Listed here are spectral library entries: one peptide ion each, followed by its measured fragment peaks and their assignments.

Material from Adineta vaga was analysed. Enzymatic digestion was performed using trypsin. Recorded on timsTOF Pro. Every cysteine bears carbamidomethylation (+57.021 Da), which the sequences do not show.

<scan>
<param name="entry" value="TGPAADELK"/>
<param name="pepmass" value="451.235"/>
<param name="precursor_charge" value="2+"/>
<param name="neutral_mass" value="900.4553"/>
<mz>256.130 258.108 260.199 282.178 295.121 311.204 316.115 323.137 337.202 354.169 355.150 355.160 359.154 367.137 371.225 371.230 372.144 372.536 380.149 387.153 389.241 391.120 400.712 401.212 413.163 419.110 422.210 424.186 429.204 444.180 444.247 461.262 472.243 480.250 484.201 486.296 498.941 501.244 504.270 542.227 547.292 551.203 552.302 557.287 568.290 575.305 576.250 587.647 597.285 604.281 609.291 622.840 646.340 654.310 656.323 673.302 703.315 739.357 740.365 743.398 774.385 800.419 805.425 878.421</mz>
<intensity>5 4 10 2 2 2 5 3 3 2 6 6 3 7 3 11 3 2 3 6 3 5 3 8 4 3 3 3 3 3 3 3 4 3 11 3 2 3 13 3 2 2 2 3 18 51 2 4 12 7 3 2 100 4 3 3 3 2 3 100 6 32 2 3</intensity>
<ion>"b3" "internal-AAD" "y2" "" "" "" "internal-ADE" "" "" "" "" "internal-PAAD" "" "" "" "y3-18" "" "" "" "internal-AADE" "y3" "" "y8^2" "" "" "" "" "" "" "" "" "" "" "" "" "" "" "" "y4" "" "" "" "" "y5-18" "" "y5" "" "" "" "" "" "" "y6" "" "" "" "" "" "" "y7" "" "y8" "" ""</ion>
</scan>
Reliability: 99%

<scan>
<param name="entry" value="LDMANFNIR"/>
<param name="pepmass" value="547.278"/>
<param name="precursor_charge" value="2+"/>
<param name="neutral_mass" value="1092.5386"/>
<mz>229.119 241.090 244.167 247.075 360.162 368.194 374.123 385.222 389.158 396.189 402.248 412.230 478.276 479.266 493.228 501.304 515.266 523.280 540.233 543.356 544.242 549.316 553.269 565.292 618.276 629.316 631.357 640.295 646.327 647.290 647.361 650.369 663.359 663.385 667.348 674.329 676.234 703.393 717.362 718.372 720.416 734.396 745.365 766.352 781.426 787.366 829.401 848.414 865.436 929.413 934.430 945.441 962.448 964.443 964.475 980.460 981.512 1000.450 1035.527 1093.550 1096.521 1639.840 1929.885 3601.062</mz>
<intensity>7 3 3 3 4 4 3 3 3 4 14 3 4 5 7 3 4 4 3 4 5 34 3 3 5 5 5 6 6 3 3 4 77 5 6 7 3 3 3 5 6 100 9 4 3 11 4 7 79 3 7 3 7 6 3 69 9 9 11 3 9 4 4 3</intensity>
<ion>"b2" "" "" "internal-DM" "b3" "" "" "y3-17" "" "" "y3" "" "" "" "" "" "" "" "" "" "" "y4" "" "" "" "" "" "" "y5-17" "" "" "" "y5" "" "" "" "" "" "y6-17" "" "" "y6" "" "" "" "" "" "y7-17" "y7" "" "" "" "y8-18" "" "" "y8" "" "" "" "p" "" "" "" ""</ion>
</scan>
Reliability: 99%

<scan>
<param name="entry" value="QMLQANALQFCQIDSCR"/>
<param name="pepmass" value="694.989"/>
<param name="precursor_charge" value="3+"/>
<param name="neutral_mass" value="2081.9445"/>
<mz>343.668 367.160 370.179 373.190 379.189 385.184 404.173 419.138 422.183 436.167 481.247 498.267 500.250 528.266 537.210 543.227 555.263 557.268 565.326 572.289 612.278 629.309 635.802 646.283 646.336 650.291 669.302 686.332 711.342 723.312 729.375 739.362 740.315 740.342 742.389 757.367 760.330 778.353 835.406 851.449 852.433 870.453 921.359 930.435 938.383 963.463 980.504 981.482 998.505 1068.431 1085.447 1085.496 1195.501 1196.488 1198.489 1201.621 1213.508 1326.596 1621.690 2082.009 3116.571 4163.023 4856.922 5000.000</mz>
<intensity>6 4 10 13 9 4 5 9 20 9 5 8 14 4 68 7 9 6 5 13 5 7 4 4 8 69 7 29 6 9 7 11 8 41 5 82 23 80 6 5 31 44 22 5 100 4 6 8 18 9 68 5 16 5 6 5 36 4 6 5 5 10 9 32</intensity>
<ion>"" "" "" "b3" "" "internal-QANA" "y3-18" "" "y3" "internal-QFC" "" "" "" "" "y4" "y8^2" "b5-17" "" "" "b5" "" "" "" "" "" "y5" "b6-17" "b6" "" "" "a7" "b7-18" "" "b7-17" "" "b7" "y6-18" "y6" "" "" "b8-18" "b8" "y7-17" "" "y7" "" "b9-18" "b9-17" "b9" "y8-17" "y8" "" "y9-18" "y9-17" "" "" "y9" "y10" "" "" "" "" "" ""</ion>
</scan>
Reliability: 99%

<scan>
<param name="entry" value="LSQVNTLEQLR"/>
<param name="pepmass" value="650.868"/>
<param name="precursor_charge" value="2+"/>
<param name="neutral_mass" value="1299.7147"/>
<mz>287.145 288.202 311.170 315.167 329.181 408.188 416.262 425.202 428.251 511.288 525.266 533.793 541.803 545.281 545.307 549.809 555.295 576.803 585.802 585.815 586.371 595.322 601.308 633.343 635.340 641.321 641.367 642.342 652.836 658.392 741.423 745.370 756.424 758.432 759.438 846.403 855.456 858.459 867.448 871.521 873.479 874.449 881.457 884.446 955.521 972.544 974.497 983.516 998.496 1020.534 1082.588 1082.598 1100.607 1103.521 1116.571 1169.631 1170.618 1187.640 1266.684 1267.713 1281.726 1299.663 1300.730 1920.856</mz>
<intensity>3 4 16 11 7 4 11 4 6 3 3 3 11 3 30 4 4 4 3 5 3 3 3 3 3 10 8 5 10 32 8 3 3 5 49 3 15 9 3 6 100 5 4 4 9 62 4 5 3 3 8 24 17 7 4 4 11 11 4 4 12 41 15 3</intensity>
<ion>"" "y2" "b3-18" "internal-SQV" "b3" "" "y3" "" "b4" "" "b5-17" "" "y9-18^2" "" "y4" "" "" "" "" "y10-17^2" "" "" "" "" "" "" "y5-17" "" "" "y5" "y6-18" "" "b7" "" "y6" "" "" "" "b8-18" "" "y7" "" "" "" "y8-17" "y8" "" "" "" "" "" "y9-18" "y9" "" "" "y10-18" "y10-17" "y10" "" "" "" "" "p" ""</ion>
</scan>
Reliability: 99%

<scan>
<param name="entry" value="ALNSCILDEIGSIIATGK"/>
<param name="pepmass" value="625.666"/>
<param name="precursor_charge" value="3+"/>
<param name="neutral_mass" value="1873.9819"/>
<mz>232.071 284.076 305.181 315.167 328.151 341.133 342.202 346.117 347.168 367.232 376.220 377.214 386.207 403.237 452.311 460.207 461.190 471.298 477.275 482.270 489.304 501.229 518.209 518.267 535.268 543.310 546.234 550.293 557.217 567.775 568.311 573.269 584.965 602.385 617.271 631.197 631.308 643.297 654.313 656.398 659.319 676.889 689.420 711.326 728.435 746.441 748.403 756.377 790.930 807.548 841.518 859.522 878.948 887.432 945.427 946.447 981.440 987.471 988.577 989.588 999.448 1016.472 1217.678 1720.041</mz>
<intensity>5 4 10 4 5 4 15 7 3 3 8 4 4 5 3 4 3 5 3 4 14 9 3 4 3 3 25 7 3 3 6 4 6 10 5 4 8 4 4 4 16 4 19 3 5 100 4 7 4 3 5 8 4 13 5 6 4 4 3 5 4 21 4 15</intensity>
<ion>"" "" "y3" "internal-LNS" "" "" "internal-ILD" "" "" "" "y4" "" "b4" "" "" "" "" "y5-18" "" "" "y5" "" "" "" "" "" "b5" "" "" "" "" "" "" "y6" "" "" "" "" "" "" "b6" "" "y7" "" "y8-18" "y8" "" "" "" "" "y9-18" "y9" "" "b8" "" "" "" "" "y10" "" "b9-17" "b9" "" ""</ion>
</scan>
Reliability: 99%